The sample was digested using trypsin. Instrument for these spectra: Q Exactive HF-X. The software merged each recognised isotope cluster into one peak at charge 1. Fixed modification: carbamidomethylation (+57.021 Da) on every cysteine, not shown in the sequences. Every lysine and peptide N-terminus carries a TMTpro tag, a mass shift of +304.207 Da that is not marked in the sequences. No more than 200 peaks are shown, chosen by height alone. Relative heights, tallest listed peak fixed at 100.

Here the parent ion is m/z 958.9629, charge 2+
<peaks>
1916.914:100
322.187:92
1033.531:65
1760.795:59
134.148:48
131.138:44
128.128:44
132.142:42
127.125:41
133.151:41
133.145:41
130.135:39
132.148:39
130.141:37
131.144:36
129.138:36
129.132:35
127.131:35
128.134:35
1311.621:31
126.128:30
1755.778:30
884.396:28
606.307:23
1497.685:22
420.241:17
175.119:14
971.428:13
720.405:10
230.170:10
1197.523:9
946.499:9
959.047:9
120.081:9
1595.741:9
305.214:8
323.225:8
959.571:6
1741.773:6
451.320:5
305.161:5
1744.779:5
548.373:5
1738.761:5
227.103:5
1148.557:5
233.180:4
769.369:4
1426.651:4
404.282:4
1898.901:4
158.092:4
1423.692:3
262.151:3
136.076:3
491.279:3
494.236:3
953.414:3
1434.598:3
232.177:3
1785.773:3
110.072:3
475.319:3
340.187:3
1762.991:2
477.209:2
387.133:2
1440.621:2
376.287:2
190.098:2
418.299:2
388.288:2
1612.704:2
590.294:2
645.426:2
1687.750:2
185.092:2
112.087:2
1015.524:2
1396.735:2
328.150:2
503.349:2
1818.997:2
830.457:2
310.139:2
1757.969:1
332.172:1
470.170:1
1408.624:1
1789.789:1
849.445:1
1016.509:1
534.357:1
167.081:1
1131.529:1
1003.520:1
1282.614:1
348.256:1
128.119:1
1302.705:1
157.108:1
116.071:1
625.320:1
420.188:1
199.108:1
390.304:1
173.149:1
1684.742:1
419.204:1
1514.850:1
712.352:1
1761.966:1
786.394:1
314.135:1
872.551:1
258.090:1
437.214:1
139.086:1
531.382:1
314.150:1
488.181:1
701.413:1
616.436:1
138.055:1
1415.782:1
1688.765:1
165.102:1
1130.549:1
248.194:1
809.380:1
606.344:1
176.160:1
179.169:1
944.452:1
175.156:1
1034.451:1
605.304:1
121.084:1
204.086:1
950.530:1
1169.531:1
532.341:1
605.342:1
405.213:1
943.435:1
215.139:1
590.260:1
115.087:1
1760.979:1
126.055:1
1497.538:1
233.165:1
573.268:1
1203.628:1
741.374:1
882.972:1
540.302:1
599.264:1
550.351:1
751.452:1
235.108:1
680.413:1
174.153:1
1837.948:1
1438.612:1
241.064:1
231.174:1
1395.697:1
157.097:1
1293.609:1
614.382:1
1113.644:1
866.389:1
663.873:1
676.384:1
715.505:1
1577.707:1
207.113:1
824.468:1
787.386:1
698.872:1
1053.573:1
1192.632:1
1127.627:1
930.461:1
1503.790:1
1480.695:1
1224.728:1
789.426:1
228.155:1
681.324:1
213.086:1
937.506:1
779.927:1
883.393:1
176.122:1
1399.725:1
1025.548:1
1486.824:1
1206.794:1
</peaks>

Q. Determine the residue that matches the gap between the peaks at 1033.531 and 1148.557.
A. The interval measures 115.026 and matches aspartate (D), residue mass 115.027.

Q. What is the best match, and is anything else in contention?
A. DADYDSPELLGDFR
Reliability: confident, 99%

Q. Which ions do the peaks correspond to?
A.
1916.914	p
322.187	y2
1033.531	y9
134.148	reporter ion
131.138	reporter ion
128.128	reporter ion
132.142	reporter ion
127.125	reporter ion
133.151	reporter ion
133.145	reporter ion
130.135	reporter ion
132.148	reporter ion
130.141	reporter ion
131.144	reporter ion
129.138	reporter ion
129.132	reporter ion
127.131	reporter ion
128.134	reporter ion
1311.621	y11
126.128	reporter ion
884.396	b5
606.307	b3
1497.685	y13
420.241	b1
175.119	y1
971.428	b6
720.405	y6
1197.523	b8
946.499	y8
120.081	imm F
1595.741	b12
305.214	intact tag
305.161	y2-NH3
227.103	int(PE)
1148.557	y10
769.369	b4
1426.651	y12
158.092	y1-NH3
1423.692	b10
136.076	imm Y
491.279	b2
494.236	y4
953.414	b6-H2O
340.187	int(PEL)
477.209	y4-NH3
590.294	y5-NH3
185.092	int(SP)
112.087	imm R-NH3
1015.524	y9-H2O
849.445	y7
1016.509	y9-NH3
167.081	int(SP-H2O)
1131.529	y10-NH3
157.108	y1-H2O
625.320	int(PELLGD)
420.188	y3-NH3
199.108	int(PE-CO)
419.204	y3-H2O
314.135	int(SPE)
437.214	y3
1130.549	y10-H2O
121.084	imm F isotope
1169.531	a8
943.435	a6
741.374	a4
1395.697	a10
157.097	int(SP-CO)
1293.609	y11-H2O
866.389	b5-H2O
176.122	y1 isotope

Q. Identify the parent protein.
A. SURP and G-patch domain-containing protein 2 isoform X1 (SUGP2, A0A9F2QYI2), residues 160 to 173.

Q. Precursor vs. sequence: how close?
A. Error -0.6 ppm vs. calculated m/z 958.9635.

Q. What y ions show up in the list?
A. y1, y2, y3, y4, y6, y7, y8, y9, y10, y11, y12 and y13.

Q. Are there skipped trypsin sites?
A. There are none.